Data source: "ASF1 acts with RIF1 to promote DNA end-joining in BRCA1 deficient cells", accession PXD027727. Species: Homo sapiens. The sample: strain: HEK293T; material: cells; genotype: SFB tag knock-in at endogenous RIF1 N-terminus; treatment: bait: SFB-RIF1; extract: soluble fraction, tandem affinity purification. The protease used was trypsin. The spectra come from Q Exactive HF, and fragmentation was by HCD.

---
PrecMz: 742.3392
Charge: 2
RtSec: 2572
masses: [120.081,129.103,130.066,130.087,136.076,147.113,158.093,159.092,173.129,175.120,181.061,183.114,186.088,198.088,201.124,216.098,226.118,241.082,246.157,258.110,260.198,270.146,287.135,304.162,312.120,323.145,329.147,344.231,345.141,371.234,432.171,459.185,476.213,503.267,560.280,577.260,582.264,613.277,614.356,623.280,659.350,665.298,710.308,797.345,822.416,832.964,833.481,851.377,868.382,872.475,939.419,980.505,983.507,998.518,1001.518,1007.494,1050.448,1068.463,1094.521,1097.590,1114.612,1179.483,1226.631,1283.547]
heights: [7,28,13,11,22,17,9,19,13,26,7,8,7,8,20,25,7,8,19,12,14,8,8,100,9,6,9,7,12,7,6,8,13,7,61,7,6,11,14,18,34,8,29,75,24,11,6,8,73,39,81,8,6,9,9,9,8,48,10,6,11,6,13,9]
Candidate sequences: no peptide assigned